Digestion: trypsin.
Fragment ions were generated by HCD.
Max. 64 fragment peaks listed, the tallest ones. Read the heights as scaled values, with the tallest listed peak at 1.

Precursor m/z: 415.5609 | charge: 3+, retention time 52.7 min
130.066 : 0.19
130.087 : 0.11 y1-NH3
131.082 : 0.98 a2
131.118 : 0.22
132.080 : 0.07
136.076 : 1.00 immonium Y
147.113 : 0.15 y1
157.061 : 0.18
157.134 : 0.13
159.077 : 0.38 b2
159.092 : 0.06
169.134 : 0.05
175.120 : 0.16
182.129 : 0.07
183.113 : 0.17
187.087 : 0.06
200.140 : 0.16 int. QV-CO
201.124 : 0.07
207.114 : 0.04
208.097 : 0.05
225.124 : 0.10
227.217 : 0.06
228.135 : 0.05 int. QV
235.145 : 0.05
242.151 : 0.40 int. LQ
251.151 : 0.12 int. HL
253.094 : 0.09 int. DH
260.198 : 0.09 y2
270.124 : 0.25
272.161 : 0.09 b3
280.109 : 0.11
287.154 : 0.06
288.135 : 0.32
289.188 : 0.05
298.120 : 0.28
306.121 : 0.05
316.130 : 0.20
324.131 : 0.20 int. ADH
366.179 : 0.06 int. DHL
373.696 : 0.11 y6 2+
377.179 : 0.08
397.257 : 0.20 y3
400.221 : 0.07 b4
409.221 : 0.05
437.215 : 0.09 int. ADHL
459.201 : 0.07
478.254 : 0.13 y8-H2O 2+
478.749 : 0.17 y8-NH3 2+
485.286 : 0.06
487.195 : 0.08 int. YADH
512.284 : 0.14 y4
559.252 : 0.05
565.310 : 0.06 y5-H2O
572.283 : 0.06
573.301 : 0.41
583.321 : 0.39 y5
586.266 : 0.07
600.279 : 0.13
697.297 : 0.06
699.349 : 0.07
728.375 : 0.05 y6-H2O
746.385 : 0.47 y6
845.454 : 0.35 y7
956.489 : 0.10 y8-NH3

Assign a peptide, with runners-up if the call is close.
SALQVYADHLK
Estimated confidence: 99%